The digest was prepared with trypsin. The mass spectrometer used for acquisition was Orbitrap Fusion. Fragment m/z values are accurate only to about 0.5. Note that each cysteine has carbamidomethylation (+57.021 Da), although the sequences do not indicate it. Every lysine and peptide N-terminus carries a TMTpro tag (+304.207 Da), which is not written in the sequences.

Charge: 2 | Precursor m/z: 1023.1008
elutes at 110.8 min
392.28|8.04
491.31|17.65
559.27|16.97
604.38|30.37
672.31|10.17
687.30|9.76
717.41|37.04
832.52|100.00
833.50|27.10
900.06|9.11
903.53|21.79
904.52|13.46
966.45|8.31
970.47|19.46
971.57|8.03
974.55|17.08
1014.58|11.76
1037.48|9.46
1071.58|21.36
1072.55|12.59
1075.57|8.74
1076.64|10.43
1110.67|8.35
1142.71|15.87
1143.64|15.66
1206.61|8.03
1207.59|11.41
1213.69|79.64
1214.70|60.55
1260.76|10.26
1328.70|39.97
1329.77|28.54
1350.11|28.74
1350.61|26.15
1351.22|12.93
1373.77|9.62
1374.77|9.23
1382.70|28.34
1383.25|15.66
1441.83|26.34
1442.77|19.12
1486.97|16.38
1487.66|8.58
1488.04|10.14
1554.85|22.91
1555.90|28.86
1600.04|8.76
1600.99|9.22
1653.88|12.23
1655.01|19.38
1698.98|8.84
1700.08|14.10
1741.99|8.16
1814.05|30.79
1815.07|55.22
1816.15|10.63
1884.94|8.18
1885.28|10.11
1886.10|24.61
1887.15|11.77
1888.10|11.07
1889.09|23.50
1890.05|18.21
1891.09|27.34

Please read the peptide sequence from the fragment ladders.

A neutral mass of 2044.187 Da follows from the precursor at m/z 1023.1008 with charge 2+.

y ions in order from the C-terminus, measured from water plus a proton (19.018):
y? 559.27: +540.25 = a gap, not read here
y? 672.31: +113.04 = L/I
y? 970.47: +298.16 = a gap, not read here
y? 1071.58: +101.11 = T
y? 1142.71: +71.13 = A
y? 1213.69: +70.98 = A
y? 1328.70: +115.01 = D
y? 1441.83: +113.13 = L/I
y? 1554.85: +113.02 = L/I
y? 1653.88: +99.03 = V
Remainder from the last y ion to MH+: 391.31 = S with the terminal +304.21

The b-ion series, read from the N-terminus, with a start of 1.007 (one proton):
b1 392.28: +391.27 = S with the terminal +304.21
b2 491.31: +99.03 = V
b3 604.38: +113.07 = L/I
b4 717.41: +113.03 = L/I
b5 832.52: +115.11 = D
b6 903.53: +71.01 = A
b7 974.55: +71.02 = A
b8 1075.57: +101.02 = T
b10 1260.76: +185.19 = a gap (could be A + N, or G + Q, in either order)
b11 1373.77: +113.01 = L/I
b12 1486.97: +113.20 = L/I
b13 1600.04: +113.07 = L/I
b14 1698.98: +98.94 = V
b15 1814.05: +115.07 = D
End of the b ladder to MH+ - H2O: 213.13 = a gap (could be G + R, or N + V, in either order)

The steps fix SVLLDAAT<185.19>LLLVD<213.13>, where a mass stands for residues that they leave open. Leu and Ile weigh the same, so both are written L.

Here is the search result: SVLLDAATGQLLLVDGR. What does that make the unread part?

The gap of 185.19 is GQ, calculated 185.080.
The gap of 213.13 is GR, calculated 213.123.
The whole peptide comes to 2044.185 Da, against 2044.187 measured.

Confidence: 99%
Identified fragments:
559.27 y5
672.31 y6 +L
970.47 y9 +GQL
1071.58 y10 +T
1142.71 y11 +A
1213.69 y12 +A
1328.70 y13 +D
1441.83 y14 +L
1554.85 y15 +L
1653.88 y16 +V
392.28 b1 +S
491.31 b2 +V
604.38 b3 +L
717.41 b4 +L
832.52 b5 +D
903.53 b6 +A
974.55 b7 +A
1075.57 b8 +T
1260.76 b10 +GQ
1373.77 b11 +L
1486.97 b12 +L
1600.04 b13 +L
1698.98 b14 +V
1814.05 b15 +D
833.50 b5+i
904.52 b6+i
971.57 y9+i
1072.55 y10+i
1214.70 y12+i
1329.77 y13+i
1374.77 b11+i
1442.77 y14+i
1600.99 b13+i